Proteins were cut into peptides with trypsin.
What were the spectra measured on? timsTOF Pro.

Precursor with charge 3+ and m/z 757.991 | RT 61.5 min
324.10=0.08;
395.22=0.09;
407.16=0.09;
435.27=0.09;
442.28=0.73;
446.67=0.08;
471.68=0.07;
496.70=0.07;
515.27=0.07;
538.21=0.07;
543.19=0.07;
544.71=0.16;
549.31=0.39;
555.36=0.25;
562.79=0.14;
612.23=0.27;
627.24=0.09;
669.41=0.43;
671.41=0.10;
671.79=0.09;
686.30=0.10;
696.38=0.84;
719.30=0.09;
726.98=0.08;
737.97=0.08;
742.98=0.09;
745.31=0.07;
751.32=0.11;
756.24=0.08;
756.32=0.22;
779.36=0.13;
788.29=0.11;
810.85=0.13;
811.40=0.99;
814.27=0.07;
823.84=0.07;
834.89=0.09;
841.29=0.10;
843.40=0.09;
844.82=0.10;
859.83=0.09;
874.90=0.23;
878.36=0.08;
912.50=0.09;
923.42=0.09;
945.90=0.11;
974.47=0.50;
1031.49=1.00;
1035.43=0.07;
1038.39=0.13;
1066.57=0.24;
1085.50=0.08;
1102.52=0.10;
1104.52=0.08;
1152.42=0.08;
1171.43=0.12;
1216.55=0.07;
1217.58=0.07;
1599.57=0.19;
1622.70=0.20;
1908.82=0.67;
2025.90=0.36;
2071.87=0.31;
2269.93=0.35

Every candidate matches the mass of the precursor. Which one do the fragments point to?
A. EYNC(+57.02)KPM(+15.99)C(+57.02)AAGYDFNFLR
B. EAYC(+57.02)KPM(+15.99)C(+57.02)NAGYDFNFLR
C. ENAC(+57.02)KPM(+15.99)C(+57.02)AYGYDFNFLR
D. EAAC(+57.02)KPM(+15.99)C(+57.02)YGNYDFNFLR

EAYC(+57.02)KPM(+15.99)C(+57.02)NAGYDFNFLR, option B.

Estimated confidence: near certain, 99%
Peak assignments: YC(+57.02) internal (324.10), y3 (435.27), y4 (549.31), b10-H2O^2 (612.23), y5 (696.38), y13^2 (810.85), y6 (811.40), y14^2 (874.90), b7-H2O (878.36), y15-H2O^2 (945.90), y7 (974.47), y8 (1031.49), b8-H2O (1038.39), y9-NH3 (1085.50), y9 (1102.52), b9-H2O (1152.42), y10 (1216.55), y15 (1908.82), y16 (2071.87)